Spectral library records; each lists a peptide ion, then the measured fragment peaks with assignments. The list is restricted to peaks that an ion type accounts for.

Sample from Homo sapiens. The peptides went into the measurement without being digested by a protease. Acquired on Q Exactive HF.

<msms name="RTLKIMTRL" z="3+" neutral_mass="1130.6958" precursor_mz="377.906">
<mass>633.376 520.292 499.336 482.309 389.251 389.198 371.240 343.245 258.156 245.132 241.130 217.137 132.102 104.053 86.097 84.082</mass>
<h>16 54 37 4 12 3 11 11 6 3 6 6 10 4 100 23</h>
<ion>"y5" "y4" "b4" "b4-NH3" "y3" "MTR internal" "b3" "a3" "b2" "IM internal" "b2-NH3" "IM-CO internal" "y1" "M immonium" "L/I immonium" "K-NH3 immonium"</ion>
</msms>
Match probability: 0.99

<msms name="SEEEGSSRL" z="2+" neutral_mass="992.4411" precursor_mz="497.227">
<mass>777.374 759.362 648.333 519.289 462.267 375.235 346.125 328.115 217.082 189.087 132.102 102.056 86.097 84.045</mass>
<h>74 10 75 100 18 17 17 8 93 89 12 19 21 10</h>
<ion>"y7" "y7-H2O" "y6" "y5" "y4" "y3" "b3" "b3-H2O" "b2" "a2" "y1" "E immonium" "L/I immonium" "E-H2O immonium"</ion>
</msms>
Match probability: 0.99